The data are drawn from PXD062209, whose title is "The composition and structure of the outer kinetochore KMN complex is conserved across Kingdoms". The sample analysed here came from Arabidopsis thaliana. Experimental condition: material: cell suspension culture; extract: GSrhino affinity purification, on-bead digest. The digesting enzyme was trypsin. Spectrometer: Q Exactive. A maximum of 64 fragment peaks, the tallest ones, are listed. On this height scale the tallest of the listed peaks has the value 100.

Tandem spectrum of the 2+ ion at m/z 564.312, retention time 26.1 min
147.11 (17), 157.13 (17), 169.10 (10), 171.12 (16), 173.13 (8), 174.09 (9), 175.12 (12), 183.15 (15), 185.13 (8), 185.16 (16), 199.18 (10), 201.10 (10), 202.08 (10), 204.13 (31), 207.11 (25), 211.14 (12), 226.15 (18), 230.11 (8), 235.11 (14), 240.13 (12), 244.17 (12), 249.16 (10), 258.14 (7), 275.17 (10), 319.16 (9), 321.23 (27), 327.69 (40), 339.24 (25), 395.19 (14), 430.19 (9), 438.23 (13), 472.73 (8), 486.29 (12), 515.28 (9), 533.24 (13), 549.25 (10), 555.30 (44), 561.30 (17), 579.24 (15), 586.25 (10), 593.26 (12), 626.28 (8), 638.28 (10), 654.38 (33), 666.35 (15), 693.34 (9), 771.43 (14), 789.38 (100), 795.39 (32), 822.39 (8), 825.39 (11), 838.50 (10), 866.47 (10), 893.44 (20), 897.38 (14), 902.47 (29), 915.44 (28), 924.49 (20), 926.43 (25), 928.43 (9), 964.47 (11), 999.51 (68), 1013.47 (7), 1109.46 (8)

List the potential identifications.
{"KPLPLMEDGK": 0.99}

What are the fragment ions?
{"147.11": "y(1)", "204.13": "y(2)", "319.16": "y(3)", "579.24": "y(5)", "789.38": "y(7)", "395.19": "y(7)++", "902.47": "y(8)", "999.51": "y(9)", "226.15": "b(2)", "339.24": "b(3)", "924.49": "b(8)", "430.19": "y(4)-H2O", "321.23": "b(3)-H2O", "964.47": "b(9)-NH3", "555.30": "p-H2O++"}
Apparently also in the isolation window: NSMEDLYAGK, 2+, precursor 564.26. Ions: b(2) 202.08, y(3) 275.17, y(4) 438.23, y(6) 666.35, y(7) 795.39, y(8) 926.43